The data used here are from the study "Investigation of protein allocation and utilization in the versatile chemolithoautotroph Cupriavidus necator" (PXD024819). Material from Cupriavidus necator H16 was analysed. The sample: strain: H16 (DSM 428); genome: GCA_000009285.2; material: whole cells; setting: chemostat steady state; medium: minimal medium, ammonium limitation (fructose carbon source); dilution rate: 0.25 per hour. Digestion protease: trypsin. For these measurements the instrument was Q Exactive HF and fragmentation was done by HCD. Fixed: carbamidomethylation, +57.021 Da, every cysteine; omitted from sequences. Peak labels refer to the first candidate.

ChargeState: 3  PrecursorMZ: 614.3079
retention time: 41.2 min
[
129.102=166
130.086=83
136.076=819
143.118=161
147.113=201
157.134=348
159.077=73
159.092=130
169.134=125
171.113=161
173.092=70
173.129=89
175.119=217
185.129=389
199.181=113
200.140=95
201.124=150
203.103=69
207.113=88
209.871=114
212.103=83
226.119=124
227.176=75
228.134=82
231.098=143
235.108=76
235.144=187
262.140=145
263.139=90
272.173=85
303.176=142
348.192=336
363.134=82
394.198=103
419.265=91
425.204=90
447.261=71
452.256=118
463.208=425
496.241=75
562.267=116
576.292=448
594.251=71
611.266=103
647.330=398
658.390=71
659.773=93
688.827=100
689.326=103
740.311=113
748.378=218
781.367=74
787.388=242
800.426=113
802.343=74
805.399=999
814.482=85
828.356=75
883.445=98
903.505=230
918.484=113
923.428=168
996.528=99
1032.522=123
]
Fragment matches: 136.076 (Y immonium) | 143.118 (int GI-28) | 157.134 (a2) | 159.077 (int TG) | 171.113 (int GI) | 173.092 (int TA) | 173.129 (int VT-28) | 175.119 (y1) | 185.129 (b2) | 201.124 (int VT) | 207.113 (int AY-28) | 228.134 (int GGI) | 235.108 (int AY) | 235.144 (int YV-28) | 263.139 (int YV) | 303.176 (y2) | 348.192 (b3) | 363.134 (int TGGM[+15.9949]) | 394.198 (y7-18^2) | 419.265 (a4) | 447.261 (b4) | 463.208 (y3) | 576.292 (y4) | 647.330 (y5) | 688.827 (y14-18^2) | 689.326 (y14-18^2 M+1) | 748.378 (y6) | 787.388 (y7-18) | 805.399 (y7) | 918.484 (y8) | 923.428 (b10) | 1032.522 (y10)
Top candidate: IAYVTGGM[+15.9949]GGIGTAICQR
Probability correct: 0.99
Formula: C77H129N23O25S2; Precursor mass error: +2.6 ppm; Share of listed intensity explained: 67%; Backbone bonds with an ion: 12 of 17; Measured neutral mass: 1839.902 Da